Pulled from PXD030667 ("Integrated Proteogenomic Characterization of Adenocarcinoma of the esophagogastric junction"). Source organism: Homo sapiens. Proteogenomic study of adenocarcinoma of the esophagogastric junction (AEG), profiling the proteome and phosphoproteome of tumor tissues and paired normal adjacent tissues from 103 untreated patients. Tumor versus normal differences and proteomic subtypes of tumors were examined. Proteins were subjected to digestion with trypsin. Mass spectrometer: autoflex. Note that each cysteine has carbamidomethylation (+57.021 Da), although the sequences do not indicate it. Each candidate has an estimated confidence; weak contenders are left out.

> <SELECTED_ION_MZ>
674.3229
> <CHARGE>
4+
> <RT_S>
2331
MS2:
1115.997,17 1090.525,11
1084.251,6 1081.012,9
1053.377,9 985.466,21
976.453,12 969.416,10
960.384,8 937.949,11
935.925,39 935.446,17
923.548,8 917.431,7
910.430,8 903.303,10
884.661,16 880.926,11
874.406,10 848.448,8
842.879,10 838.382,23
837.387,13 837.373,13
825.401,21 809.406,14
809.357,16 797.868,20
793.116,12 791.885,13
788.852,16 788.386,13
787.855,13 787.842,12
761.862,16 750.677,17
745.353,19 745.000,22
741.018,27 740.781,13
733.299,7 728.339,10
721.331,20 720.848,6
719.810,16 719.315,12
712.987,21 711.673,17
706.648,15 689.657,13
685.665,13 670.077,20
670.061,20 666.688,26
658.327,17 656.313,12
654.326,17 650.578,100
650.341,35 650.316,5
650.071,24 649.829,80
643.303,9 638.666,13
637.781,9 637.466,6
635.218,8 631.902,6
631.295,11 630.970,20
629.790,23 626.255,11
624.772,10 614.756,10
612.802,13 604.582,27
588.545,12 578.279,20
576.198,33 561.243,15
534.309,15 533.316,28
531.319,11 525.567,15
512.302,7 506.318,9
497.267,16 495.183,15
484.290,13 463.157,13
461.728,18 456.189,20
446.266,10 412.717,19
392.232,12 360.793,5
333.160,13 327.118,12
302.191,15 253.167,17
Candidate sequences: {"LRPPS[Phospho]PPPVVHYSDHECSIVAEK": "very strong"}
Chemical formula: C116H181N32O38PS
Calculated monoisotopic mass: 2693.2673 Da
Error: -1.8 ppm
Bonds covered: 11 of 22
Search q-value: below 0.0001
Source protein: Ecto-NOX disulfide-thiol exchanger 2 (ENOX2, Q16206)
Protein positions: 236-258
Species: Homo sapiens
Neutral mass: 2693.262 Da
Interpreted peaks: 446.27 y4; 935.45 y8; 637.78 y11²⁺; 719.32 y12²⁺; 787.86 y13²⁺; 525.57 y13³⁺; 837.39 y14²⁺; 656.31 y17³⁺; 1116.00 y19²⁺; 631.30 b5; 728.34 b6; 825.40 b7; 461.73 b8²⁺; 788.39 y7-H2O; 917.43 y8-H2O; 253.17 b2-NH3; 533.32 b5-H3PO4; 923.55 b9-H3PO4; 935.93 b16-H2O²⁺; 649.83 precursor-H3PO4⁴⁺; 670.06 precursor-NH3⁴⁺; 719.81 y12²⁺ 13C